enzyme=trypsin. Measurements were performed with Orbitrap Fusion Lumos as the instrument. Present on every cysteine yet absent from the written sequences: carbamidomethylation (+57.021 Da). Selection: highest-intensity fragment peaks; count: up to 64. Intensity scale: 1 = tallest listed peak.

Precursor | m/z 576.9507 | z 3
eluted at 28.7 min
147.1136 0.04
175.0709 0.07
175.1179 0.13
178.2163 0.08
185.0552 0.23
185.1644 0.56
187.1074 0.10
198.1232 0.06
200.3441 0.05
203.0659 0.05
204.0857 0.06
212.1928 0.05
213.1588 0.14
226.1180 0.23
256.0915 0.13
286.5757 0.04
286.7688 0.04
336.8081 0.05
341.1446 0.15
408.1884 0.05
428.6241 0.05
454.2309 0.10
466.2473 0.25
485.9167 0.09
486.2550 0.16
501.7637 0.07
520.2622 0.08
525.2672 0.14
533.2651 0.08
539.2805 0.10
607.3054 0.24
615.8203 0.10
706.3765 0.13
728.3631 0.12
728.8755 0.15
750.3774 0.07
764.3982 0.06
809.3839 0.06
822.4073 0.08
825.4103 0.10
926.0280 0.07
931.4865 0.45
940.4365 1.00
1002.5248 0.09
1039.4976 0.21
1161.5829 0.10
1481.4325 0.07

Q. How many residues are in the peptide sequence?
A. Residue count: 16.

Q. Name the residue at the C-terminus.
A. Arginine (R)

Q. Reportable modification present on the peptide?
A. None to report.

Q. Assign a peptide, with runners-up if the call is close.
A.
- DSAPQDLAPQVSAHHR | 0.99

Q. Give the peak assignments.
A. 931.4865 -> y8 | 466.2473 -> y8++ | 607.3054 -> y5 | 185.0552 -> b2-H2O | 486.2550 -> y13+++ isotope | 341.1446 -> internal PQD | 525.2672 -> internal PQDLA | 706.3765 -> y6 | 256.0915 -> b3-H2O | 175.1179 -> y1 | 615.8203 -> y11++ | 454.2309 -> internal PQDL | 485.9167 -> y13+++ | 1002.5248 -> y9 | 175.0709 -> a2 | 501.7637 -> y9++ | 203.0659 -> b2